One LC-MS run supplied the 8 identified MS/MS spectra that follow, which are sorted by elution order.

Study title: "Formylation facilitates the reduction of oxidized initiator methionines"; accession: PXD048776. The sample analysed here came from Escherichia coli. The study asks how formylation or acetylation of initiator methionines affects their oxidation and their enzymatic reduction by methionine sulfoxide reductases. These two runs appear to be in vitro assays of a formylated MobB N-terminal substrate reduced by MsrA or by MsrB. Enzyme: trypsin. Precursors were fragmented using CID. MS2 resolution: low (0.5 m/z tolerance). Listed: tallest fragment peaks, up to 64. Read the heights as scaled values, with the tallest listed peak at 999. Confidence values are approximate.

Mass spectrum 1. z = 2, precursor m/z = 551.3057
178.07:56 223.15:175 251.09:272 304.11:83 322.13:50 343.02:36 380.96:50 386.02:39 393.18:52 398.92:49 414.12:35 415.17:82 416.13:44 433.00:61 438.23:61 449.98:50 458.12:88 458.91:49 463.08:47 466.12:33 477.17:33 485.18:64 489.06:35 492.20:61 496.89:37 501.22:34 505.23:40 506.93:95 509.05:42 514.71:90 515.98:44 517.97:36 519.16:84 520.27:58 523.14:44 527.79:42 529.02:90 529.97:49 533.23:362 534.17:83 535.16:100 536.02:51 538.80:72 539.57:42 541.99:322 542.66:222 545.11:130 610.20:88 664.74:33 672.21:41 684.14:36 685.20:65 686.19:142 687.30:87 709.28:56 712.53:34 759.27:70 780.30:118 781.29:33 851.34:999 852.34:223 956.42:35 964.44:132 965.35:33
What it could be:
- HIAAVTFTNK 99%
Peak labels: 223.15 -> a2; 251.09 -> b2; 304.11 -> b3-18; 322.13 -> b3; 393.18 -> b4; 492.20 -> b5; 509.05 -> y4; 541.99 -> prec-18^2+; 610.20 -> y5; 709.28 -> y6; 780.30 -> y7; 781.29 -> y7 M+1; 851.34 -> y8; 852.34 -> y8 M+1; 964.44 -> y9; 965.35 -> y9 M+1

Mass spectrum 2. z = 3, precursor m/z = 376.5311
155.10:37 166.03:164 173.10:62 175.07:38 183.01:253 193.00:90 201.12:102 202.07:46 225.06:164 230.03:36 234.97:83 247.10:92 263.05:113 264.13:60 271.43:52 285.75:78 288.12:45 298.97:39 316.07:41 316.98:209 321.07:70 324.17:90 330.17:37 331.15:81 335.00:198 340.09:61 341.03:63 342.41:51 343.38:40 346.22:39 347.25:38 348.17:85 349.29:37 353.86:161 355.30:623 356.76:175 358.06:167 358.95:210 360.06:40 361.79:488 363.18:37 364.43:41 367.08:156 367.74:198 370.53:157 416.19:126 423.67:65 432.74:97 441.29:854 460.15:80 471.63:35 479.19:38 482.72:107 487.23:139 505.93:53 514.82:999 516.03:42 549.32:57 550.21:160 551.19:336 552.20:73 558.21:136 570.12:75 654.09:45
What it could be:
- VM[+15.9949]WHAAQIR 99%
Peak labels: 175.07 -> y1; 247.10 -> b2; 285.75 -> b4^2+; 288.12 -> y2; 321.07 -> b5^2+; 348.17 -> y6^2+; 356.76 -> b6^2+; 370.53 -> prec-18^3+; 416.19 -> y3; 441.29 -> y7^2+; 487.23 -> y4; 514.82 -> y8^2+; 558.21 -> y5; 570.12 -> b4

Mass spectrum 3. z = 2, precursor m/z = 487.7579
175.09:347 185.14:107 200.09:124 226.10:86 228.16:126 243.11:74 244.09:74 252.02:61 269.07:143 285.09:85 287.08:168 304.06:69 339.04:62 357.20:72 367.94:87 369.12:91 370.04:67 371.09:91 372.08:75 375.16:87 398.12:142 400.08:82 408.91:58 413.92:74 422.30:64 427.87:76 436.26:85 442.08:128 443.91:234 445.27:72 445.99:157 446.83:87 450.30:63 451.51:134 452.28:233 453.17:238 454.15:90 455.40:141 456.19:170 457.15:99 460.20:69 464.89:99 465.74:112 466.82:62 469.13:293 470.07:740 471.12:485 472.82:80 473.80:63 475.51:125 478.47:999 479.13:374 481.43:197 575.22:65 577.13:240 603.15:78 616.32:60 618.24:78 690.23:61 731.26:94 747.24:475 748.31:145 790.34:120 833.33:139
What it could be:
- NLGLMAAER 99%
Peak labels: 175.09 -> y1; 200.09 -> a2; 228.16 -> b2; 285.09 -> b3; 287.08 -> y2-17; 304.06 -> y2; 357.20 -> y3-18; 375.16 -> y3; 398.12 -> b4; 445.99 -> y4; 478.47 -> prec-18^2+; 577.13 -> y5; 690.23 -> y6; 747.24 -> y7; 748.31 -> y7 M+1

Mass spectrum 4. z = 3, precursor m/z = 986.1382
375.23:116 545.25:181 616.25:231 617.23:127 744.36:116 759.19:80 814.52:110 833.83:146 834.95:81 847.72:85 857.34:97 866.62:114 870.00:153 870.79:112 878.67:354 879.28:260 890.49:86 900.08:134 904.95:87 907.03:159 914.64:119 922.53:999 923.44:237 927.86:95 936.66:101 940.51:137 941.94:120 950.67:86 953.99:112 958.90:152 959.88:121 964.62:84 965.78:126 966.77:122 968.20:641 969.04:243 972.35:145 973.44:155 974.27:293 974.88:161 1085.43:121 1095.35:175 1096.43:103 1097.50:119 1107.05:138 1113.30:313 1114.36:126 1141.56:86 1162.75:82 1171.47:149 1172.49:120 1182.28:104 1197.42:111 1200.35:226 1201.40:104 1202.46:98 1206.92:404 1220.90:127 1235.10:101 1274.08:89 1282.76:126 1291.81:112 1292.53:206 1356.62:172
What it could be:
- VGTSTAGSGM[+15.9949]TFSPSQNGTSLDLQAGLEAR 90%
Peak labels: 545.25 -> y5; 616.25 -> y6; 744.36 -> y7; 857.34 -> y8; 878.67 -> y17^2+; 922.53 -> y18^2+; 972.35 -> y9; 1085.43 -> y10; 1095.35 -> b12-18; 1096.43 -> b12-18 M+1; 1107.05 -> b23^2+; 1113.30 -> b12; 1114.36 -> b12 M+1; 1172.49 -> y11; 1197.42 -> b25-18^2+; 1200.35 -> b13; 1201.40 -> b13 M+1; 1206.92 -> b25^2+; 1220.90 -> y24^2+; 1235.10 -> b26^2+

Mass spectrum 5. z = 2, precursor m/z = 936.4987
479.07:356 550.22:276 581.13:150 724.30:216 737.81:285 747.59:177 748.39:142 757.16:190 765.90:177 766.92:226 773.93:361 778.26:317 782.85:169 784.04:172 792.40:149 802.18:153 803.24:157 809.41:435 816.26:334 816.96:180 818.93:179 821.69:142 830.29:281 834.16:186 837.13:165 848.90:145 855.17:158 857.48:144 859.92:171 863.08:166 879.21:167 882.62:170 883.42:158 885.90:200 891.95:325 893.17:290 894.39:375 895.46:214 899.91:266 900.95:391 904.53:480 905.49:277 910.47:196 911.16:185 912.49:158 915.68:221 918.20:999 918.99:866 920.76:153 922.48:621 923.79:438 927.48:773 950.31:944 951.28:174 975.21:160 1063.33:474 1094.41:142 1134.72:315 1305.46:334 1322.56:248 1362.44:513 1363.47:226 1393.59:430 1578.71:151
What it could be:
- IVLALGGNALGDDLAGQM[+15.9949]K 99%
Peak labels: 479.07 -> y4; 550.22 -> y5; 773.93 -> y16^2+; 778.26 -> y7; 792.40 -> b9-17; 809.41 -> b9; 830.29 -> y17^2+; 904.53 -> b10-18; 905.49 -> b10-18 M+1; 922.48 -> b10; 927.48 -> prec-18^2+; 950.31 -> y9; 951.28 -> y9 M+1; 1063.33 -> y10; 1094.41 -> b12; 1134.72 -> y11; 1305.46 -> y13; 1322.56 -> b14; 1362.44 -> y14; 1363.47 -> y14 M+1; 1393.59 -> b15; 1578.71 -> b17

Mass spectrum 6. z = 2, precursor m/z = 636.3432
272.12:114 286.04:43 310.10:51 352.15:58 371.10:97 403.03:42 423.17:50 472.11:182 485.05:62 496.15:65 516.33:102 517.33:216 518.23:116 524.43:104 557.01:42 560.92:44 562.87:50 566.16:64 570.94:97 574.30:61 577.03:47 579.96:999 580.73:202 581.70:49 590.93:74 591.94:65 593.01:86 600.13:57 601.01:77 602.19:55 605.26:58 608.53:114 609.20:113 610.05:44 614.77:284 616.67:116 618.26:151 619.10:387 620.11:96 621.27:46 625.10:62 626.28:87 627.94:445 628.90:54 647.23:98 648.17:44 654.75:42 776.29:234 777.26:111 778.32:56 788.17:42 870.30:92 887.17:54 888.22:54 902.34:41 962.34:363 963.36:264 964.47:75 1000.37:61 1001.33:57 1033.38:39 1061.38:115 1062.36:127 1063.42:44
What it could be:
- IPVWEEFVPR 99%
Peak labels: 272.12 -> y2; 310.10 -> b3; 371.10 -> y3; 496.15 -> b4; 518.23 -> y4; 579.96 -> y9^2+; 625.10 -> b5; 647.23 -> y5; 648.17 -> y5 M+1; 776.29 -> y6; 777.26 -> y6 M+1; 962.34 -> y7; 963.36 -> y7 M+1; 1000.37 -> b8; 1061.38 -> y8

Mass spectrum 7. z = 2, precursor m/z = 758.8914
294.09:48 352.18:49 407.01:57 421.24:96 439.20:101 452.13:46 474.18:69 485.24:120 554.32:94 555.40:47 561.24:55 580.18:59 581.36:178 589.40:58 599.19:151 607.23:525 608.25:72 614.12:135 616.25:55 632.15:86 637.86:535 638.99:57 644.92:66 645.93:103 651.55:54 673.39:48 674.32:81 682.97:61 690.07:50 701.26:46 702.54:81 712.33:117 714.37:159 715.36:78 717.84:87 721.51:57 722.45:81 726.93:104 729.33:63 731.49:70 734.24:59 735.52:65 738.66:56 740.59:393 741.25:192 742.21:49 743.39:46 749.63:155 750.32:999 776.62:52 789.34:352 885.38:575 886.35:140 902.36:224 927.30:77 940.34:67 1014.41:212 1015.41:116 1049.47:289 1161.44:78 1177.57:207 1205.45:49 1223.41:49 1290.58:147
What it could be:
- EILM[+15.9949]EPSFFLFK 99%
Peak labels: 294.09 -> y2; 485.24 -> b4-18; 554.32 -> y4; 581.36 -> y9^2+; 614.12 -> b5-18; 632.15 -> b5; 637.86 -> y10^2+; 729.33 -> b6; 750.32 -> prec-18^2+; 885.38 -> y7; 886.35 -> y7 M+1; 1014.41 -> y8; 1015.41 -> y8 M+1; 1161.44 -> y9; 1205.45 -> b10-18; 1223.41 -> b10

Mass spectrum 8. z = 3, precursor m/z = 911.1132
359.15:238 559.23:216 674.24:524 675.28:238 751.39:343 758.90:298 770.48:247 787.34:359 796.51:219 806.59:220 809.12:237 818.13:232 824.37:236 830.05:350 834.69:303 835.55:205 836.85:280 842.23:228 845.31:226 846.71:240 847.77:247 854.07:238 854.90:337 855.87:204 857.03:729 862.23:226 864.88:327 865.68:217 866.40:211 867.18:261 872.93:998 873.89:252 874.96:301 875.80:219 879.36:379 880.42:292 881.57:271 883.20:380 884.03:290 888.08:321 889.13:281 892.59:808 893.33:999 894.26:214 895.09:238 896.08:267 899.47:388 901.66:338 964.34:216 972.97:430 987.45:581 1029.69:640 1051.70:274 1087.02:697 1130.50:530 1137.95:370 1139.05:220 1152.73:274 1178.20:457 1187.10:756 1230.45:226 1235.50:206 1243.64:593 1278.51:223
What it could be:
- VSDHALDVVM[+15.9949]FAEANEAELDSILAR 90%
Peak labels: 359.15 -> y3; 559.23 -> y5; 674.24 -> y6; 675.28 -> y6 M+1; 751.39 -> y14^2+ or b14^2+; 787.34 -> y7; 872.93 -> b16^2+; 972.97 -> b18^2+; 987.45 -> y9; 1029.69 -> b19^2+; 1087.02 -> b20^2+; 1130.50 -> b21^2+; 1187.10 -> b22^2+; 1230.45 -> y11 or b11; 1243.64 -> b23^2+